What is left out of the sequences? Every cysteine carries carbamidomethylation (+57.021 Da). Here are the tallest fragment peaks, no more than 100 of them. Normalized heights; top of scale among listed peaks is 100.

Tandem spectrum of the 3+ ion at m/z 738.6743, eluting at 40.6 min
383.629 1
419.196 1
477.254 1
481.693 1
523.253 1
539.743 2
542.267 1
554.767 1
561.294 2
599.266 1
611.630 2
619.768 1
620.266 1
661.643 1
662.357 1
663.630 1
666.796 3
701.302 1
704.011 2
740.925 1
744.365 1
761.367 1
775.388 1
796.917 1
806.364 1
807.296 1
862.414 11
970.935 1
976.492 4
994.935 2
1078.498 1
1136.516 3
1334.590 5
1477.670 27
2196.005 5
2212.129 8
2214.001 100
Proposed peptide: IDAFREMICSETAEEREK
Match confidence: good, 90%
Modified residues: only the fixed ones; Precursor mass error: -3.7 ppm; Explained intensity: 65%; Bonds covered: 6 of 17; Neutral mass: 2213.001 Da; Residues whose order the peaks leave open: I1-R5, E6-I8, S10-E11, A13-E14, E15-K18
What each peak is: 561.294 y4, 761.367 y6, 862.414 y7, 1078.498 y9, 619.768 y10++, 806.364 y13++, 976.492 b8, 1136.516 b9, 744.365 y6-NH3, 1334.590 b11-H2O, 2214.001 parent, 620.266 y10++ 13C

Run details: Proteolysis was carried out with trypsin.